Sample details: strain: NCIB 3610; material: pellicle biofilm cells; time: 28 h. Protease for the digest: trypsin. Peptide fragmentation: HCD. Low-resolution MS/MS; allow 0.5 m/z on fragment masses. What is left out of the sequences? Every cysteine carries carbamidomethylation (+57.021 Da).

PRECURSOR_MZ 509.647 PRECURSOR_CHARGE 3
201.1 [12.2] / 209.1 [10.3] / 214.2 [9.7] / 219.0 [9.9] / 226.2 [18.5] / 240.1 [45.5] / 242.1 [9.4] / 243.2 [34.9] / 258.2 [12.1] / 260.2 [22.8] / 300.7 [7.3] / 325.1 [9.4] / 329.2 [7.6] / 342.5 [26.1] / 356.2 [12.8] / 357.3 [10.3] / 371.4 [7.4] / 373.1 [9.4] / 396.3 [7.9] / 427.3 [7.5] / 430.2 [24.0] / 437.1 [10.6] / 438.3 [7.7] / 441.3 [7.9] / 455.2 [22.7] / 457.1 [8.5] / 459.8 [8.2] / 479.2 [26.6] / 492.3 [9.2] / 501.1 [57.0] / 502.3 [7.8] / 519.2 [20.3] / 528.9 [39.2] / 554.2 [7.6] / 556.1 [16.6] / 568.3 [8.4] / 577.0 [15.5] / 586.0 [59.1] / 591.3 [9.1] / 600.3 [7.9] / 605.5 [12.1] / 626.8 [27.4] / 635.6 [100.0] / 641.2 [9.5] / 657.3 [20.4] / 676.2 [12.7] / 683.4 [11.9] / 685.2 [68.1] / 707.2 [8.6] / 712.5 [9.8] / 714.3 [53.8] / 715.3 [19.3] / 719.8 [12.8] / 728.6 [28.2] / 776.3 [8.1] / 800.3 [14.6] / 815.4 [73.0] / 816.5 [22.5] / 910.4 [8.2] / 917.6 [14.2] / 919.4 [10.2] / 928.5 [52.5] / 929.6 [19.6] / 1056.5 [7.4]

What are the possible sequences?
ASVVNKLTGGVAGLLK
Reliability: secure, 99%

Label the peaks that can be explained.
240.1: b(3)-H2O | 258.2: b(3) | 260.2: y(2) | 373.1: y(3) | 430.2: y(4) | 457.1: y(14)+++ | 501.1: y(5) | 502.3: y(5) isotope | 528.9: y(11)++ | 586.0: y(12)++ | 600.3: y(6) | 635.6: y(13)++ | 657.3: y(7) | 685.2: y(14)++ | 712.5: b(7) | 714.3: y(8) | 715.3: y(8) isotope | 728.6: y(15)++ | 815.4: y(9) | 816.5: y(9) isotope | 928.5: y(10) | 929.6: y(10) isotope | 1056.5: y(11)

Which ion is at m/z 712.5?
m/z 712.5 is due to b(7), that is, the first 7 residues (ASVVNKL), charge 1+.

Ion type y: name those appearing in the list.
y2, y3, y4, y5, y6, y7, y8, y9, y10, y11, y12, y13, y14 and y15.